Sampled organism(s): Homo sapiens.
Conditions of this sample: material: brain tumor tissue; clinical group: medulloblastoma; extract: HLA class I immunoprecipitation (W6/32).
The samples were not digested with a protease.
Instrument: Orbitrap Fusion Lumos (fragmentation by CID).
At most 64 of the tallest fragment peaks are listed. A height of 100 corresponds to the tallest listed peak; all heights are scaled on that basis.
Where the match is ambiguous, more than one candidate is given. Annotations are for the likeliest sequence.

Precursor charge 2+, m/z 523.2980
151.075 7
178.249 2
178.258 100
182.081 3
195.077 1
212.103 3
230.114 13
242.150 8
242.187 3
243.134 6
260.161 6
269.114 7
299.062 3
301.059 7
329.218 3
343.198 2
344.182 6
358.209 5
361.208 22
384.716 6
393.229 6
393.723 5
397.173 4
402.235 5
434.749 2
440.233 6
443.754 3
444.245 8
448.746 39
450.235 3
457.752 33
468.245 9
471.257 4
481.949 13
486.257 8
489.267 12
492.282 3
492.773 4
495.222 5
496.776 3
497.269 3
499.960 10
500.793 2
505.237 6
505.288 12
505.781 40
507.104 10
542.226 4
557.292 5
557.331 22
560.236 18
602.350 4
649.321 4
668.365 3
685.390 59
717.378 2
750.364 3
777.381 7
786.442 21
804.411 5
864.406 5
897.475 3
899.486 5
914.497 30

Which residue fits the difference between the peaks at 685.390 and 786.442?
Spacing 101.052 -> threonine (T), residue mass 101.048.

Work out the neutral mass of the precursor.
1044.581 Da, where the mass equals 2 times (m/z − 1.00728).

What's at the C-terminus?
L/I, leucine or isoleucine.

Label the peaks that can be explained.
y2 = 260.16; y3 = 361.21; y4 = 489.27; y5 = 602.35; y6 = 717.38; y7 = 804.41; b2 = 242.19; b3 = 329.22; b4 = 444.25; b5 = 557.33; b6 = 685.39; b6 2+ = 343.20; b7 = 786.44; b7 2+ = 393.72; b8 = 914.50; b8 2+ = 457.75; y2-H2O = 242.15; y2-NH3 = 243.13; y3-NH3 = 344.18; y4-H2O = 471.26; y8-H2O = 899.49; b6-NH3 = 668.37; b7-H2O 2+ = 384.72; b8-NH3 = 897.48; b8-H2O 2+ = 448.75; int QT-H2O = 212.10; int QT = 230.11

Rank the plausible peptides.
KLSDLQTQL
Chance of being right: 0.99
Next best: none in contention

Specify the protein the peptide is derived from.
DNA-directed RNA polymerase II subunit RPB3 (POLR2C, P19387), residues 255 to 263.